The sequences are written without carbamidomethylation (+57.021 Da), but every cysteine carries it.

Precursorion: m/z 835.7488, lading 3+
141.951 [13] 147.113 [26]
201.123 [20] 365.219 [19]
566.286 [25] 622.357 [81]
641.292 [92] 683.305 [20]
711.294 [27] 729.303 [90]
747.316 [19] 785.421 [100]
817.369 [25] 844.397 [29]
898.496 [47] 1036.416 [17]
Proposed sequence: LSVNSTPYQTQECVLYGSIFAK (good, 90%)
Chemical formula: C112H173N27O36S
Monoisotopic mass: 2504.2257 Da
Matched intensity: 45%
Bonds covered: 6 of 21
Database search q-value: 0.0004
From protein: Mediator of RNA polymerase II transcription subunit 18 (mdt-18, Q966M5)
Order not fixed by the main ion series: L1-S2, V3-V14, G17-I19, F20-A21
Peak labels:
147.113 → y1
201.123 → b2
365.219 → y3
622.357 → y6
785.421 → y7
898.496 → y8

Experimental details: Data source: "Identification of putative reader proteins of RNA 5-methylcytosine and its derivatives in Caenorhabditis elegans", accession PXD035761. The sample was taken from Caenorhabditis elegans. Protease used: trypsin. Analysis was carried out on Q Exactive. Note that fragments of known charge are reported as if singly charged.